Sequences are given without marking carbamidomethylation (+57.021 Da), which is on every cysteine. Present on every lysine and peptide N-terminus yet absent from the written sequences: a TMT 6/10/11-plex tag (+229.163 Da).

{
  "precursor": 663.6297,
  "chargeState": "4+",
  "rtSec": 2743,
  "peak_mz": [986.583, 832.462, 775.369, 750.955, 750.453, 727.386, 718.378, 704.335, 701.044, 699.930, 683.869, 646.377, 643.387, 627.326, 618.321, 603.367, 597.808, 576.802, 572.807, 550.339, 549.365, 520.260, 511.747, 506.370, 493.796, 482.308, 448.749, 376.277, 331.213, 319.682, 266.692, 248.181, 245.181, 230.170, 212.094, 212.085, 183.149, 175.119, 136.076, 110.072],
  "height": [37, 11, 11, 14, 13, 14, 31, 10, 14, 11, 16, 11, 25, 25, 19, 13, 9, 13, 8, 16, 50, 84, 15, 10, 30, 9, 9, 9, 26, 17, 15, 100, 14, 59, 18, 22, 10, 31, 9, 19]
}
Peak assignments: 175.12 y1, 266.69 y2++, 331.21 y3++, 986.58 y6, 493.80 y6++, 550.34 y7++, 643.39 y9++, 699.93 y10++, 750.45 y11++, 319.68 b3++, 520.26 b7++, 576.80 b8++, 627.33 b9++, 683.87 b10++, 727.39 b11++, 511.75 b7-NH3++, 618.32 b9-H2O++, 718.38 b11-H2O++, 110.07 Imm-H, 230.17 intact tag, 750.96 y11++ iso1
Best match: HRDTNADITLSVLPIDEKR
Probability correct: 99%
PTMs: only the fixed ones
Elemental formula: C109[13C]8H197N31[15N]2O36
Error: +3.3 ppm
Matched intensity: 60%
Backbone bonds with an ion: 11 of 18
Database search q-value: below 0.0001
Species: Synechococcus elongatus
Order not fixed by the main ion series: H1-D3, T4-D7, P14-D16

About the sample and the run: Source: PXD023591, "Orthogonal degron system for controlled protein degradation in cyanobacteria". In terms of species, the sample is from Synechococcus elongatus PCC 7942 = FACHB-805. The study installs and optimizes an orthogonal degron system for inducible, controlled protein degradation in the cyanobacterium Synechococcus elongatus PCC 7942. Proteome-wide effects were assessed by TMT-labelled quantitative proteomics comparing uninduced cultures with cultures induced for 2 h and 4 h, three replicates each, all multiplexed in one run. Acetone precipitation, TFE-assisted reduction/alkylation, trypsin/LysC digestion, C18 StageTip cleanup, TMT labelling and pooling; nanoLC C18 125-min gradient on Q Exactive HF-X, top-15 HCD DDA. Experimental condition: strain: PCC 7942; method: TMT labelling, nanoLC-MS/MS Q Exactive HF-X, HCD DDA; mixed conditions: uninduced, 2 h induced, 4 h induced degron system (3 replicates each). The enzyme used for digestion was trypsin.